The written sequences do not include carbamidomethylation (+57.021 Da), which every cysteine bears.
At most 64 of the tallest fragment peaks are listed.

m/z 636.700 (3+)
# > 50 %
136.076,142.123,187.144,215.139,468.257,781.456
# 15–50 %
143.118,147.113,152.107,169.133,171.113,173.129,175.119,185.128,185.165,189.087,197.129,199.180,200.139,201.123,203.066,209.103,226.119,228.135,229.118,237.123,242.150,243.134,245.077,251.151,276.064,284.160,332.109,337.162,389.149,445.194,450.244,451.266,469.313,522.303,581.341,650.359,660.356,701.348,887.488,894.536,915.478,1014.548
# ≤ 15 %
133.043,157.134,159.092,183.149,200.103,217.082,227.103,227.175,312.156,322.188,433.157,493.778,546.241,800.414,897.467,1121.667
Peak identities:
468.257,y4
581.341,y5
781.456,y7
894.536,y8
1121.667,y10
215.139,b2
546.241,b5
915.478,b8
1014.548,b9
242.150,y2-H2O
243.134,y2-NH3
450.244,y4-H2O
226.119,y4-NH3++
197.129,b2-H2O
284.160,b3-H2O
897.467,b8-H2O
187.144,a2
887.488,a8
322.188,internal IHA
332.109,internal SDE
337.162,internal HAQ
433.157,internal TSDE
445.194,internal SDEI
451.266,internal SLIH
469.313,internal IKQV
Likeliest peptide: LTSDEIKQVISLIHAQL
Match confidence: 0.99
Also possible: none close
Modified residues: none | Elemental formula: C85H146N22O27 | Bonds covered: 8 of 16 | Protein: Exported protein (VSAL_I0430, B6ELQ2) | Order not shown by the fragments: L1-T2, S3-E5, I6-K7, S11-L12, H14-L17

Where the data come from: In terms of species, the sample is from Aliivibrio salmonicida LFI1238. Sample details: strain: LFI1238; medium: minimal medium with 1% beta-chitin as sole carbon source; time: mid-exponential phase. Cleaved with trypsin. Tandem mass spectra were obtained on Q Exactive by means of HCD fragmentation.